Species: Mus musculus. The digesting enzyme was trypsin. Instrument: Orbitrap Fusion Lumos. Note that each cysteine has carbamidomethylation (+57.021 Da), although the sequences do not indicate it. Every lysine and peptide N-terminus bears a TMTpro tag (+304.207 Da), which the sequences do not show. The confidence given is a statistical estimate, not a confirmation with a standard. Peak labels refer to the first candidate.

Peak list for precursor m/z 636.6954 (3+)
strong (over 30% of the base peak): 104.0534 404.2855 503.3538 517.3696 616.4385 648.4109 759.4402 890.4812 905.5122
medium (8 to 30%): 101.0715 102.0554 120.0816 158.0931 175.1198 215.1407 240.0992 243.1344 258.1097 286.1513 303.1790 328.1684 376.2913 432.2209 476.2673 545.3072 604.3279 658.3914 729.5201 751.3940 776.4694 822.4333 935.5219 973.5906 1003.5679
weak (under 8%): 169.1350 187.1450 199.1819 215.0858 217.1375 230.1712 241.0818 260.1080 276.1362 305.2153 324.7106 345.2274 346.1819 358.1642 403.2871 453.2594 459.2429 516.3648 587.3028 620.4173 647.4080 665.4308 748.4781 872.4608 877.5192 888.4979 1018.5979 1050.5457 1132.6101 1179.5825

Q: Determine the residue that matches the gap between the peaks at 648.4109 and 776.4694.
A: A gap of 128.0585 fits glutamine (Q), residue mass 128.0586.

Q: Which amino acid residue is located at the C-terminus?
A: Arginine, symbol R.

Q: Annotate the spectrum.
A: 101.0715 immonium Q, 102.0554 immonium E, 104.0534 immonium M, 158.0931 y1-NH3, 175.1198 y1, 187.1450 int. TL-CO, 215.1407 int. TL, 240.0992 int. QE-H2O, 243.1344 int. EL, 258.1097 int. QE, 260.1080 int. MQ, 286.1513 y2-NH3, 303.1790 y2, 305.2153 whole tag, 328.1684 int. LMT-H2O, 346.1819 int. LMT, 376.2913 a1, 404.2855 b1, 432.2209 y3, 517.3696 b2, 545.3072 y4, 620.4173 a3, 648.4109 b3, 658.3914 y5, 748.4781 a4, 759.4402 y6, 776.4694 b4, 877.5192 a5, 890.4812 y7, 905.5122 b5, 1003.5679 y8, 1018.5979 b6, 1132.6101 y9

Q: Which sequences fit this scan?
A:
1) VLMQELMTLIEQR	99%

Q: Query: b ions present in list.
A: b1, b2, b3, b4, b5 and b6.